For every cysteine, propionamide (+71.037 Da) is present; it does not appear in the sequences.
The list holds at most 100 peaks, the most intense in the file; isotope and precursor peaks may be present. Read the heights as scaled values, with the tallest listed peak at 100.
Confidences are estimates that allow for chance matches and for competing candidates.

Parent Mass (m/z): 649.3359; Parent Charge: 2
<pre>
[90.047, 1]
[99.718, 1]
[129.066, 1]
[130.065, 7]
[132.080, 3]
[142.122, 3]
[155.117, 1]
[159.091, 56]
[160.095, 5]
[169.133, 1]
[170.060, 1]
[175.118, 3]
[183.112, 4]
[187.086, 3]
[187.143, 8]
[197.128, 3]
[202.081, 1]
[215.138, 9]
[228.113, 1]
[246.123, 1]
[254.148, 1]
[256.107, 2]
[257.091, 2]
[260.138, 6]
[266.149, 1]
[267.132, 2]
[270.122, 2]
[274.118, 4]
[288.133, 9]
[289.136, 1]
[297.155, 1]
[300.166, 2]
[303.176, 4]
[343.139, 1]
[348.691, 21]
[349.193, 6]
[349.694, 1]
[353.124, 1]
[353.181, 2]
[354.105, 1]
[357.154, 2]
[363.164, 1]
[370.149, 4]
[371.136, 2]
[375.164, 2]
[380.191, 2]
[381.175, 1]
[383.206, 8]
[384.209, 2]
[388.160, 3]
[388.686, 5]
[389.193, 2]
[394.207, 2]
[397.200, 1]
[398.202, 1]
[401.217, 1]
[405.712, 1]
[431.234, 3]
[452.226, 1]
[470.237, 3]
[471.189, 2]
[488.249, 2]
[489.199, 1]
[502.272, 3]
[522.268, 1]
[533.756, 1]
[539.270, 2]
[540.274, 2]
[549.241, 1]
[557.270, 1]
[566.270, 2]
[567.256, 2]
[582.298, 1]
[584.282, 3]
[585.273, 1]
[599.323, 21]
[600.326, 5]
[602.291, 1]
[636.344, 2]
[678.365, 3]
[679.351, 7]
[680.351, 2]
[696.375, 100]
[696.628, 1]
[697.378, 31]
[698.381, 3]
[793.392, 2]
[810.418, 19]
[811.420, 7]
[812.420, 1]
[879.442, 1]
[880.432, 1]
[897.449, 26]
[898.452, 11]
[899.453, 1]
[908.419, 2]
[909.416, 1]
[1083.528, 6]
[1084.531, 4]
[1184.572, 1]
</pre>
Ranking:
#1 ITWSNPPAQGAR (99%)
PTMs: none | Chemical formula: C57H88N18O17 | Monoisotopic mass: 1296.6575 Da | Precursor error: -0.2 ppm | Share of listed intensity explained: 86% | Bond coverage: 10 of 11 | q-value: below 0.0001 | From protein: Aspartate aminotransferase, cytoplasmic (GOT1, P17174) | Protein's organism: Homo sapiens | Precursor neutral mass: 1296.657 Da | Residues whose order the peaks leave open: G10-A11
Annotated peaks: 129.07 = int(GA) | 159.09 = immonium W | 160.10 = immonium W isotope | 175.12 = y1+ | 187.14 = a2+ | 197.13 = b2-H2O+ | 202.08 = int(SN) | 215.14 = b2+ | 246.12 = int(WS-CO) | 256.11 = int(WS-H2O) | 260.14 = int(TW-CO) | 266.15 = int(PPA) | 270.12 = int(TW-H2O) | 274.12 = int(WS) | 288.13 = int(TW) | 289.14 = int(TW) isotope | 297.16 = int(PAQ) | 300.17 = y6++ | 303.18 = y3+ | 348.69 = y7++ | 349.19 = y7++ isotope | 349.69 = y7++ 2nd isotope | 357.15 = int(TWS-H2O) | 370.15 = int(WSN-H2O) | 375.16 = int(TWS) | 380.19 = int(NPPA) | 383.21 = b3-H2O+ | 384.21 = b3-H2O+ isotope | 388.16 = int(WSN) | 394.21 = int(PPAQ) | 397.20 = y8-NH3++ | 401.22 = b3+ | 405.71 = y8++ | 431.23 = y4+ | 470.24 = b4-H2O+ | 488.25 = b4+ | 502.27 = y5+ | 522.27 = int(PPAQGA) | 533.76 = y10-NH3++ | 582.30 = y6-NH3+ | 584.28 = b5-H2O+ | 599.32 = y6+ | 600.33 = y6+ isotope | 602.29 = b5+ | 679.35 = y7-NH3+ | 680.35 = y7-NH3+ isotope | 696.38 = y7+ | 697.38 = y7+ isotope | 698.38 = y7+ 2nd isotope | 793.39 = y8-NH3+ | 810.42 = y8+ | 811.42 = y8+ isotope | 812.42 = y8+ 2nd isotope | 879.44 = y9-H2O+ | 880.43 = y9-NH3+ | 897.45 = y9+ | 898.45 = y9+ isotope | 899.45 = y9+ 2nd isotope | 1083.53 = y10+ | 1084.53 = y10+ isotope | 1184.57 = y11+

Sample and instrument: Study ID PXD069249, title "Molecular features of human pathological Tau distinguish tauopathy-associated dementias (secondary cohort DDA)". Biological source: Homo sapiens. Recorded for this sample: material: brain tissue, Brodmann area 39; extract: sarkosyl-insoluble fraction; clinical group: progressive supranuclear palsy. The digesting enzyme was trypsin. Instrument = Q Exactive HF; fragmentation = HCD.